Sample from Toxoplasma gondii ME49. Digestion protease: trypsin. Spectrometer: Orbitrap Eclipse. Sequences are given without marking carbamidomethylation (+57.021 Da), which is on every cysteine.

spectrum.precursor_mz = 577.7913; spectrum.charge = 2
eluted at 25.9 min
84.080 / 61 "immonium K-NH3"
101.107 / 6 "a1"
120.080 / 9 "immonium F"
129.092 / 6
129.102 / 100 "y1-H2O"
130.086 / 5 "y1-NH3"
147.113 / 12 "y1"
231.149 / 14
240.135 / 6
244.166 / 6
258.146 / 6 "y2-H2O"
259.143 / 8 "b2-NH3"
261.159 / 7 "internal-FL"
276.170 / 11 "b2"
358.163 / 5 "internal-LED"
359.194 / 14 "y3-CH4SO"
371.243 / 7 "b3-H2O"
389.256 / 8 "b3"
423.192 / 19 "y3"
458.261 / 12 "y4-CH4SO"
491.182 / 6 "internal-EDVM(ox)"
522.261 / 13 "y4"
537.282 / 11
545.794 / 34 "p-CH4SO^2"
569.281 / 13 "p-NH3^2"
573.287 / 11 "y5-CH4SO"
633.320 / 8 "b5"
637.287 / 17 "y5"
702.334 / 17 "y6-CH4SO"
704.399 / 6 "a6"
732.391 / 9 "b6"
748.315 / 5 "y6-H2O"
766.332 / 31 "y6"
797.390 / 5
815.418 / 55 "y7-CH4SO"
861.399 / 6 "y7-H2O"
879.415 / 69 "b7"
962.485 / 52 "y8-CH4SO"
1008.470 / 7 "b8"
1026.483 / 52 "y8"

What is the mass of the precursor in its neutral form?
1153.568 Da, which is the difference m/z − 1.00728 multiplied by 2.

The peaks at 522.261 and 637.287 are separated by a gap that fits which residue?
Peak-to-peak difference 115.026; matches aspartate (D), residue mass 115.027.

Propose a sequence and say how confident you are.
{"KFLEDVM(ox)EK": "99%"}

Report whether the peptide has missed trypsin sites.
Yes; the enzyme missed 1, after K1.